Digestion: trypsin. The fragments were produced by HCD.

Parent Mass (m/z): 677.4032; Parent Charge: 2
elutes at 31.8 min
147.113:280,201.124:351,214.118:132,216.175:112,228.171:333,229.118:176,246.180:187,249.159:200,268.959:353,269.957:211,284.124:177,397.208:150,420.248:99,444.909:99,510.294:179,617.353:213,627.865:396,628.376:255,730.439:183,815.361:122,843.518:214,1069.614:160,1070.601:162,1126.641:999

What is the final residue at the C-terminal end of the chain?
Lysine, i.e. K.

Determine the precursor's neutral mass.
Using (m/z − 1.00728) × 2, the mass is 1352.792 Da.

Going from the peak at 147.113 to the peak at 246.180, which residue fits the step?
The two peaks differ by 99.067; this matches valine (V), residue mass 99.068.

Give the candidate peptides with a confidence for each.
VKGPEIIIEEVK (confident, 99%)

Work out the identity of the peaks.
y1	147.11
internal EV-CO	201.12
b2	228.17
internal EV	229.12
y2	246.18
internal GPE	284.12
internal GPEI	397.21
y5	617.35
y11^2+	627.87
y6	730.44
y7	843.52
y9	1069.61
y10	1126.64